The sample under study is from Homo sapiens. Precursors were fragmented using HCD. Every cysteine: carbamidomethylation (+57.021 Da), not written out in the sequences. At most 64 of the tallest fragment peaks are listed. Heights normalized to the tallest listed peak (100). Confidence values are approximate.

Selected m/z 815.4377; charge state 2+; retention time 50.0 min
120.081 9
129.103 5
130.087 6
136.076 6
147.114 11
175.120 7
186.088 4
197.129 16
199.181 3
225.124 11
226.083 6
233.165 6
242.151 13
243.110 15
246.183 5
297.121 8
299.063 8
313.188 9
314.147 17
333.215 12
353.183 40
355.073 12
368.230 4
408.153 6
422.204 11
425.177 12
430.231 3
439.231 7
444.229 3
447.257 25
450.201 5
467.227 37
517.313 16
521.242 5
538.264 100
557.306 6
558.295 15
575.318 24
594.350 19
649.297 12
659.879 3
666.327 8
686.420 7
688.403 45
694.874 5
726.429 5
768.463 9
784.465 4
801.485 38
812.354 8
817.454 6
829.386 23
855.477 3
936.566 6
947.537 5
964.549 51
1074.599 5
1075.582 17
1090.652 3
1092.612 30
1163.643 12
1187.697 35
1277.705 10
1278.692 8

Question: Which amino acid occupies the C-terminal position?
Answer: Lysine, written K.

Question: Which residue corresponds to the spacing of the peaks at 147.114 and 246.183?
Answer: The two peaks differ by 99.069; this matches valine (V), residue mass 99.068.

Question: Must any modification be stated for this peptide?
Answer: Yes (cyclisation to pyroglutamate on the N-terminus).

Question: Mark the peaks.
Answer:
y1 +K: 147.11
y2 +V: 246.18
y3 +S: 333.22
y4 +N: 447.26
y5 +Q: 575.32
y6 +L: 688.40
y7 +L: 801.49
y8 +Y: 964.55
y9 +Q: 1092.61
y10 +A: 1163.64
b2 +[Gln->pyro-Glu]-QI: 225.12
b3 +Q: 353.18
b4 +N: 467.23
b5 +A: 538.26
b6 +Q: 666.33
b7 +Y: 829.39
y1-H2O: 129.10
y1-NH3: 130.09
y4-NH3: 430.23
y5-H2O: 557.31
y5-NH3: 558.30
y7-NH3: 784.47
y9-H2O: 1074.60
y9-NH3: 1075.58
b4-NH3: 450.20
b5-NH3: 521.24
b6-NH3: 649.30
b7-NH3: 812.35
a2: 197.13
a4: 439.23
internal NA: 186.09
internal IQ: 242.15
internal QN: 243.11
internal QNA: 314.15
immonium Y: 136.08

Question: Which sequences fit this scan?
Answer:
* [Gln->pyro-Glu]-QIQNAQYLLQNSVK | 99%

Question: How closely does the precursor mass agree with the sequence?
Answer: Theoretical m/z 815.4334; mass error +5.3 ppm.

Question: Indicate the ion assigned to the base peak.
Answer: The peak at m/z 538.264 comes from b5, that is, the first 5 residues (QIQNA), charge 1+.

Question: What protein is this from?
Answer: Heterogeneous nuclear ribonucleoprotein K (HNRNPK, P61978), residues 443 to 456.